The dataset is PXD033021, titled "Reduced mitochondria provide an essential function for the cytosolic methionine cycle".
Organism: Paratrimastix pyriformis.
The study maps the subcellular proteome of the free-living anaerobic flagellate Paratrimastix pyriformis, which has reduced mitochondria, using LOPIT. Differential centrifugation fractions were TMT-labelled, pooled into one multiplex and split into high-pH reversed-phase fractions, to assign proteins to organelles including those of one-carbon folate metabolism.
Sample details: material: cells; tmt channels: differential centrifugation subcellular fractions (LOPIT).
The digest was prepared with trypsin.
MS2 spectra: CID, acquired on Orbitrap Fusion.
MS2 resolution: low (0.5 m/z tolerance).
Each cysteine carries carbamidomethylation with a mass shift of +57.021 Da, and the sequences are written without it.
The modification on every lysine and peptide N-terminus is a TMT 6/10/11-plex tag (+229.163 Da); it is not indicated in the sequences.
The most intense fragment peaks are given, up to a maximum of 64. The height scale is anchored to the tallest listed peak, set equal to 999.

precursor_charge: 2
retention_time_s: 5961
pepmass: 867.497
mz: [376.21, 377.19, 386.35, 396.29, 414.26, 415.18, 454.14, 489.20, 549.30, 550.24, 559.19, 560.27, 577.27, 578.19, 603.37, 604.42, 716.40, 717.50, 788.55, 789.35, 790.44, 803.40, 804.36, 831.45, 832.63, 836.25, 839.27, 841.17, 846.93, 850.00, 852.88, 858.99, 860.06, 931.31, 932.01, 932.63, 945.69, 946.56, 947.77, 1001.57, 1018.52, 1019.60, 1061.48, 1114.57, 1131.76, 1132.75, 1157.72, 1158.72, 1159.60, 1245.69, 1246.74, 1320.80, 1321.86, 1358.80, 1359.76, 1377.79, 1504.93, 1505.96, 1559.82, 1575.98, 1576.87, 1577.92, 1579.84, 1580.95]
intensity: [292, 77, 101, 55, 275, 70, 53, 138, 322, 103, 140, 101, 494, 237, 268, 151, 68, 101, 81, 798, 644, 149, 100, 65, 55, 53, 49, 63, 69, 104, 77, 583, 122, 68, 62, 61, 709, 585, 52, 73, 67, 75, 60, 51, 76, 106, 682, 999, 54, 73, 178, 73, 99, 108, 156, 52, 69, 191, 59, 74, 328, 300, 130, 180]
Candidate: PSYPDAASINIK, secure
Chemical formula: C73[13C]8H130N16[15N]2O23; Protein: Dipeptidyl aminopeptidase B (PAPYR_5203, A0ABQ8UI67); Location: 547-558; Precursor neutral mass: 1732.979 Da; Order not fixed by the main ion series: P1-S2, P4-D5
Assignments: 376.21 is y1 | 489.20 is y2 | 603.37 is y3 | 716.40 is y4 | 803.40 is y5 | 945.69 is y7 | 1157.72 is y9 | 1320.80 is y10 | 414.26 is b2 | 577.27 is b3 | 789.35 is b5 | 931.31 is b7 | 1018.52 is b8 | 1131.76 is b9 | 1245.69 is b10 | 1358.80 is b11 | 396.29 is b2-H2O | 559.19 is b3-H2O | 386.35 is a2 | 549.30 is a3 | 377.19 is y1 iso1 | 415.18 is b2 iso1 | 578.19 is b3 iso1 | 804.36 is y5 iso1